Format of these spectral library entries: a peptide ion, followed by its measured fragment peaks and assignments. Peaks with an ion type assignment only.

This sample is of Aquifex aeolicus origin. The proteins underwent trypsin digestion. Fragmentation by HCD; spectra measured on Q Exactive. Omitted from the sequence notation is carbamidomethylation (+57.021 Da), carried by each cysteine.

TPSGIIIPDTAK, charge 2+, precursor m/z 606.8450
#1 171.113   3193 [a2]
#2 185.092   747 [int. PS]
#3 199.107   2844 [b2]
#4 201.124   891 [y2-NH3]
#5 242.113   813 [int. PSG]
#6 258.145   1309 [a3]
#7 286.139   759 [b3]
#8 319.197   1825 [y3]
#9 325.150   682 [b4-H2O]
#10 343.160   1698 [b4]
#11 355.197   1498 [int. PSGI]
#12 371.231   846 [int. SGII]
#13 428.250   1553 [a5]
#14 438.236   811 [b5-H2O]
#15 456.246   1492 [b5]
#16 468.283   913 [int. PSGII]
#17 513.265   986 [y5-H2O]
#18 531.277   10000 [y5]
#19 556.322   2452 [y11++]
#20 569.328   1268 [b6]
#21 644.360   3154 [y6]
#22 757.444   5332 [y7]
#23 870.529   985 [y8]
#24 927.549   2542 [y9]
#25 1014.587   3845 [y10]
Confidence: firm, 99%

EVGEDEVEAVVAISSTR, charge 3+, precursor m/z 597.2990
#1 157.134   1014 [int. AI-CO]
#2 171.113   1047 [int. AV]
#3 175.119   1266 [y1]
#4 185.128   641 [int. AI]
#5 187.071   1144 [int. GE]
#6 201.123   2170 [a2]
#7 211.108   654 [b2-H2O]
#8 229.118   820 [b2]
#9 245.076   673 [int. ED]
#10 300.153   598 [int. VEA]
#11 302.096   630 [int. GED]
#12 363.199   2034 [y3]
#13 450.231   6343 [y4]
#14 512.198   792 [b5-H2O]
#15 530.208   817 [b5]
#16 563.315   6738 [y5]
#17 634.352   10000 [y6]
#18 641.242   1471 [b6-H2O]
#19 659.251   1141 [b6]
#20 733.420   7422 [y7]
#21 740.310   1149 [b7-H2O]
#22 758.313   952 [b7]
#23 832.487   1278 [y8]
#24 869.352   805 [b8-H2O]
#25 887.364   1406 [b8]
#26 903.525   1084 [y9]
#27 940.391   928 [b9-H2O]
#28 958.402   2964 [b9]
#29 1032.569   836 [y10]
#30 1057.469   1532 [b10]
Confidence: firm, 99%

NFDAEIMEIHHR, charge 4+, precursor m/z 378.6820
#1 175.119   10000 [y1]
#2 225.122   5916 [y3++]
#3 234.123   3389 [a2]
#4 262.118   5650 [b2]
#5 281.666   3501 [y4++]
#6 312.178   6052 [y2]
#7 337.181   5191 [y5-H2O++]
#8 411.706   7133 [y6++]
#9 449.239   3480 [y3]
#10 562.328   4029 [y4]
#11 691.358   5201 [y5]
Confidence: firm, 99%

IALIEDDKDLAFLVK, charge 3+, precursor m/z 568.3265
#1 157.133   9541 [a2]
#2 185.128   10000 [b2]
#3 199.180   5464 [int. LI-CO]
#4 215.138   1578 [int. IE-CO]
#5 227.176   2065 [int. LI]
#6 243.133   1237 [int. IE]
#7 246.181   3738 [y2]
#8 261.159   1120 [int. FL]
#9 298.212   2323 [b3]
#10 359.265   1515 [y3]
#11 506.335   1351 [y4]
#12 577.372   1318 [y5]
#13 582.321   1296 [y10++]
#14 637.833   2432 [y11-H2O++]
#15 646.841   4136 [y11++]
#16 690.455   1499 [y6]
#17 703.381   5454 [y12++]
#18 759.923   5737 [y13++]
#19 795.441   5547 [y14++]
#20 805.486   2664 [y7]
#21 1013.516   1270 [b9]
#22 1163.625   2529 [y10]
#23 1274.664   1104 [y11-H2O]
#24 1292.676   3799 [y11]
Confidence: firm, 99%